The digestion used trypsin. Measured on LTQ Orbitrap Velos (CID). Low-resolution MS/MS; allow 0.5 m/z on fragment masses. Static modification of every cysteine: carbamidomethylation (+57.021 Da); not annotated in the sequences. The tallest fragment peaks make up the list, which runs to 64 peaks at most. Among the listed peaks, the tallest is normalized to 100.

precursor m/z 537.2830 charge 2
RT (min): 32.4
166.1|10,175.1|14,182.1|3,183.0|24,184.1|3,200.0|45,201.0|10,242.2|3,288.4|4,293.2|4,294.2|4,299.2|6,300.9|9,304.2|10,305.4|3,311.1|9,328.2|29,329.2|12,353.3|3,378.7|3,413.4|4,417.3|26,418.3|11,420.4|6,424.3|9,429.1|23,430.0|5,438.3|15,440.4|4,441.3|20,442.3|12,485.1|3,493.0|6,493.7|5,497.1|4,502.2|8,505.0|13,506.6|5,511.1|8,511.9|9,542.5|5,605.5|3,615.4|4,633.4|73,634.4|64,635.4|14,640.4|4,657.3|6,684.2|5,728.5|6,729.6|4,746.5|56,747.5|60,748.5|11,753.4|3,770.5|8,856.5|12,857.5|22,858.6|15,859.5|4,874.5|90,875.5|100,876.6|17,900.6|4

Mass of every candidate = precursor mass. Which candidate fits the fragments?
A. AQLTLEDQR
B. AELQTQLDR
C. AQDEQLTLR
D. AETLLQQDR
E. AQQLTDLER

Select E (AQQLTDLER). Per candidate, the matched b and y ions number 5 for A, 4 for B, 5 for C, 4 for D and 13 for E.

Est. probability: 0.99
Interpreted peaks: 874.5 -> y_7, 633.4 -> y_5, 746.5 -> y_6, 200.0 -> b_2, 328.2 -> b_3, 417.3 -> y_3, 183.0 -> b_2-17, 857.5 -> y_7-17, 441.3 -> b_4, 858.6 -> y_7-17 M+1, 175.1 -> y_1, 856.5 -> y_7-18, 304.2 -> y_2, 424.3 -> b_4-17, 311.1 -> b_3-17, 770.5 -> b_7, 728.5 -> y_6-18, 657.3 -> b_6, 615.4 -> y_5-18, 640.4 -> b_6-17, 753.4 -> b_7-17, 182.1 -> b_2-18